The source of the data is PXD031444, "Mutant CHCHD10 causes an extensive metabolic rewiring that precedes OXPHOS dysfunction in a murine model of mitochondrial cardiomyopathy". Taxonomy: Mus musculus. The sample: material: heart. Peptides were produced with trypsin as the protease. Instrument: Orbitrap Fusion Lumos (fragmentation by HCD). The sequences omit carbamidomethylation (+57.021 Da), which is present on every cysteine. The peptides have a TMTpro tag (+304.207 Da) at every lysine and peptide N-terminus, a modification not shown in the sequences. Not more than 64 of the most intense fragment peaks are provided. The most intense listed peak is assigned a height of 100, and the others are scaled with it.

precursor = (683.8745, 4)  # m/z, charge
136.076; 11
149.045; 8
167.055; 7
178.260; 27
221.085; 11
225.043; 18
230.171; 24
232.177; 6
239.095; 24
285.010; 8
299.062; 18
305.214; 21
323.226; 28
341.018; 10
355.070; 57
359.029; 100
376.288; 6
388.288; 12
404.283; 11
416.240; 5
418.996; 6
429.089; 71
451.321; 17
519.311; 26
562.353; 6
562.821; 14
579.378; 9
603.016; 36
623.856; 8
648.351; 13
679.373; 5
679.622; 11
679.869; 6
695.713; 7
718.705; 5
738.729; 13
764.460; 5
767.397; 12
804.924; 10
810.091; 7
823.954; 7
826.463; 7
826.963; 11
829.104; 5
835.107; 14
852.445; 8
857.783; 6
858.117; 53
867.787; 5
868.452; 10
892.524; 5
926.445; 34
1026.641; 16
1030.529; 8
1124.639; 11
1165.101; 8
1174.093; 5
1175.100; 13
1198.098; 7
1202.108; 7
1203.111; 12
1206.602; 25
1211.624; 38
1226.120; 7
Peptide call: unassigned
Precursor neutral mass: 2731.469 Da